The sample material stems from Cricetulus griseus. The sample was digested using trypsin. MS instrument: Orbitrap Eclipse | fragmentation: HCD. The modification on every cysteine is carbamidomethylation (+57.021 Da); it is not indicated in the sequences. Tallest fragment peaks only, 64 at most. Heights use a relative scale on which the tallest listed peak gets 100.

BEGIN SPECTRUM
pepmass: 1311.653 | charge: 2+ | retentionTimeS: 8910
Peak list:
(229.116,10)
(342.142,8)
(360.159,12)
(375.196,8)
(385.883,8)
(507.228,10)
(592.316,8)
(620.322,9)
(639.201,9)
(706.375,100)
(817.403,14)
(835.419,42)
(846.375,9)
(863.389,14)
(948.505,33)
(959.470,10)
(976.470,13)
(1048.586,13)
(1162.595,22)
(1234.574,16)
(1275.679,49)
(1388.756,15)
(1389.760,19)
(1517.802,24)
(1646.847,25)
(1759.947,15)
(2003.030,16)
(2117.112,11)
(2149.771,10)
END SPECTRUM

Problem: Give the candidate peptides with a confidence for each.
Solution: EVMFLNELEEILDVIEPSEFVK (confidence 90%)

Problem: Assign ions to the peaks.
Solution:
b2: 229.116
b3-H2O: 342.142
b3: 360.159
b4: 507.228
a5: 592.316
b5: 620.322
y6: 706.375
y7-H2O: 817.403
y7: 835.419
b7-NH3: 846.375
b7: 863.389
y8: 948.505
b8-NH3: 959.470
b8: 976.470
y10: 1162.595
b10: 1234.574
y11: 1275.679
y12: 1388.756
y12 iso1: 1389.760
y13: 1517.802
y14: 1646.847
y15: 1759.947
y17: 2003.030